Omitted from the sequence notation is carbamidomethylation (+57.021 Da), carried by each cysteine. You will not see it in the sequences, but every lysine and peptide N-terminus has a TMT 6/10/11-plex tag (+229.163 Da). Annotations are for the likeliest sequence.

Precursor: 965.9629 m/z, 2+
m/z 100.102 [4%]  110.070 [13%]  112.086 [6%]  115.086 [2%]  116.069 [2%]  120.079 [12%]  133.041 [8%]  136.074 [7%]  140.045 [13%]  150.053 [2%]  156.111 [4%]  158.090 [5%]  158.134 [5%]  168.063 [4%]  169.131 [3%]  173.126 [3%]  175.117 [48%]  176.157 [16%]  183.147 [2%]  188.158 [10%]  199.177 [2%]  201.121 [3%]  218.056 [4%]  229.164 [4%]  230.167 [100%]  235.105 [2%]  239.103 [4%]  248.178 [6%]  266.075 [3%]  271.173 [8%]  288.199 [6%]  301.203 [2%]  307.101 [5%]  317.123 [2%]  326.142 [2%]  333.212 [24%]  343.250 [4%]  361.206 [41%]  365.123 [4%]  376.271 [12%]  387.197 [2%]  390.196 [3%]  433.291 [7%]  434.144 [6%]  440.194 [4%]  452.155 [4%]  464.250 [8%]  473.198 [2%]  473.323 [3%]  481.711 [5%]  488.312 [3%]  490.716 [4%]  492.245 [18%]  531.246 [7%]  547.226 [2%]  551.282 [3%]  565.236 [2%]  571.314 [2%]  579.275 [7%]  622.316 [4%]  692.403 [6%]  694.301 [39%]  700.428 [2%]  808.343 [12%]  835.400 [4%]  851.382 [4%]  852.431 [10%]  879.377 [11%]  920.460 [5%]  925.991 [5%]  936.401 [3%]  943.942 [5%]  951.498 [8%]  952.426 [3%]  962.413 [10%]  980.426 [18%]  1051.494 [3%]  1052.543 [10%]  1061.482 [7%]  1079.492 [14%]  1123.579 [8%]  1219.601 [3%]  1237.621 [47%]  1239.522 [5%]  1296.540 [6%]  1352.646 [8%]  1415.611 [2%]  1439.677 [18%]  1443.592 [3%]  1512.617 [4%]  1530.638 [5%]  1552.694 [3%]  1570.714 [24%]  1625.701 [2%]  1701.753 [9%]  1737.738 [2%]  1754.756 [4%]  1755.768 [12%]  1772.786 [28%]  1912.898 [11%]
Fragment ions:
- y1, 175.117
- y2, 288.199
- y4, 488.312
- y6, 692.403
- y7, 852.431
- y8, 951.498
- y9, 1052.543
- y10, 1123.579
- y11, 1237.621
- y12, 1352.646
- y13, 1439.677
- y14, 1570.714
- b1, 361.206
- b2, 492.245
- b3, 579.275
- b4, 694.301
- b5, 808.343
- b6, 879.377
- b7, 980.426
- b8, 1079.492
- b9, 1239.522
- b10, 1296.540
- b12, 1530.638
- y1-NH3, 158.090
- y2-NH3, 271.173
- y7-NH3, 835.400
- y11-H2O, 1219.601
- y14-H2O, 1552.694
- b7-H2O, 962.413
- b8-H2O, 1061.482
- b12-H2O, 1512.617
- b13-H2O, 1625.701
- a1, 333.212
- a2, 464.250
- a3, 551.282
- a6, 851.382
- a7, 952.426
- a8, 1051.494
- internal TV-CO, 173.126
- internal TV, 201.121
- internal CG, 218.056
- internal FS, 235.105
- internal VCG, 317.123
- internal CGF, 365.123
- internal CGFS, 452.155
- R-NH3 immonium, 112.086
- F immonium, 120.079
- C(cam) immonium, 133.041
- intact tag, 230.167
Proposed sequence: MMSDNATVCGFSILR (99%)
PTMs: only the fixed ones; Monoisotopic mass: 1929.9314 Da; Precursor mass error: -10.4 ppm; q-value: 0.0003; Organism: Nematostella vectensis; Measured neutral mass: 1929.911 Da

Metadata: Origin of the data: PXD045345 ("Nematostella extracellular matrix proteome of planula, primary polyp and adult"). Source species: Nematostella vectensis. Conditions of this sample: material: decellularized mesoglea (extracellular matrix). The proteins had been digested by trypsin. For these measurements the instrument was Q Exactive.